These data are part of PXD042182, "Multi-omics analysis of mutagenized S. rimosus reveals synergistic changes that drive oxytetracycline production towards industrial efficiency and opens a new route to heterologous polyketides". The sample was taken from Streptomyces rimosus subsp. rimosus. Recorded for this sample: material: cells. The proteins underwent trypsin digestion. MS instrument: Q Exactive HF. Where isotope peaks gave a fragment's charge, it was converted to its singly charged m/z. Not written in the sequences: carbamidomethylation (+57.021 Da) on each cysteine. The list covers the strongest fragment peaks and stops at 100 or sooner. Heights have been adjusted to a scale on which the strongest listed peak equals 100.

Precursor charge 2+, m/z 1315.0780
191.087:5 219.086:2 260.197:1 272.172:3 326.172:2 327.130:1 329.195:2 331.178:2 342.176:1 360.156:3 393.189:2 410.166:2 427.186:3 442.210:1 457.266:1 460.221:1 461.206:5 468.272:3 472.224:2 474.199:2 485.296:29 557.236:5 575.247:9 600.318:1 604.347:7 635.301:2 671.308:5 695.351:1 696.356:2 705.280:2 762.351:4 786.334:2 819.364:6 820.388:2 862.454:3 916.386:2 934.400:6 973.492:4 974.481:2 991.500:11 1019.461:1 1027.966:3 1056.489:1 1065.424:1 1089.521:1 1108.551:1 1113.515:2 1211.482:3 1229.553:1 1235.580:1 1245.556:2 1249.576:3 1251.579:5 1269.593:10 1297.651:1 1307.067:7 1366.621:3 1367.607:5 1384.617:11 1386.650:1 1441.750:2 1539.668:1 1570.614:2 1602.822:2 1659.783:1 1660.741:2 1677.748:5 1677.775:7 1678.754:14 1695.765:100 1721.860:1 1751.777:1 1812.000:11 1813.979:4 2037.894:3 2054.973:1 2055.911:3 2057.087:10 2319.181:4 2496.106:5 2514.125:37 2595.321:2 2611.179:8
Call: DGPGFTPFDPVDDYDEYVDGRPR [high, 99%]
Cleavages seen: 13 of 22 | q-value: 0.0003 | From protein: Beta-phosphoglucomutase (SRIMR7_21565, A0ABY3Z439) | Position in protein: 48-70 | Order not shown by the fragments: G2-G4, P7-F8, P10-D12, Y14-D15, Y17-V18, G20-R21, P22-R23
Peak identities:
y2: 272.172
y4: 485.296
y5: 600.318
y7: 862.454
y8: 991.500
y10: 1269.593
y11: 1384.617
y14: 1695.765
y17^2+: 1027.966
y22: 2514.125
b4: 327.130
b5: 474.199
b6: 575.247
b8: 819.364
b9: 934.400
b12: 1245.556
y4-NH3: 468.272
y8-H2O: 973.492
y8-NH3: 974.481
y10-H2O: 1251.579
y11-H2O: 1366.621
y11-NH3: 1367.607
y14-H2O: 1677.748
y14-NH3: 1678.754
y17-NH3: 2037.894
y17-NH3^2+: 1019.461
y22-H2O: 2496.106
b6-H2O: 557.236
b9-H2O: 916.386
int(PFD): 360.156
int(DPVD): 427.186
int(TPFD): 461.206
int(PFDPVD): 671.308